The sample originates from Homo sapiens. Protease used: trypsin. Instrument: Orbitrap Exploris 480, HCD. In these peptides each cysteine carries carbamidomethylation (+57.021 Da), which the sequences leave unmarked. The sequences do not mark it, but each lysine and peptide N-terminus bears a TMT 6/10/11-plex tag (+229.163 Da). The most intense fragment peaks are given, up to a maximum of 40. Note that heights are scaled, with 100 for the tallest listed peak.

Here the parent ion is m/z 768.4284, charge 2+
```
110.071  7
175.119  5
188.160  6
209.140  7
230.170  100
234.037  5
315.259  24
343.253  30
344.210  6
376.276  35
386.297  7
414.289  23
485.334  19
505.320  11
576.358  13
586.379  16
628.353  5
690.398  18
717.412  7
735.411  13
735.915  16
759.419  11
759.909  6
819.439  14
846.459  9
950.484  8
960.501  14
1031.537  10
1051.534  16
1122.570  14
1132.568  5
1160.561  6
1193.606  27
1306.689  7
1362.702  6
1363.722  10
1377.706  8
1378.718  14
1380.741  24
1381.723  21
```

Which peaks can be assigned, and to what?
376.276: y1 +K; 505.320: y2 +Q[Deamidated]; 576.358: y3 +A; 690.398: y4 +N; 819.439: y5 +E; 950.484: y6 +M; 1051.534: y7 +T; 1122.570: y8 +A; 1193.606: y9 +A; 343.253: b1 +I; 414.289: b2 +A; 485.334: b3 +A; 586.379: b4 +T; 717.412: b5 +M; 846.459: b6 +E; 960.501: b7 +N; 1031.537: b8 +A; 1160.561: b9 +Q[Deamidated]; 315.259: a1; 386.297: a2; 759.419: precursor-H2O^2; 759.909: precursor-NH3^2; 230.170: whole tag

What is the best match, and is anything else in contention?
IAATMENAQ[Deamidated]K 99%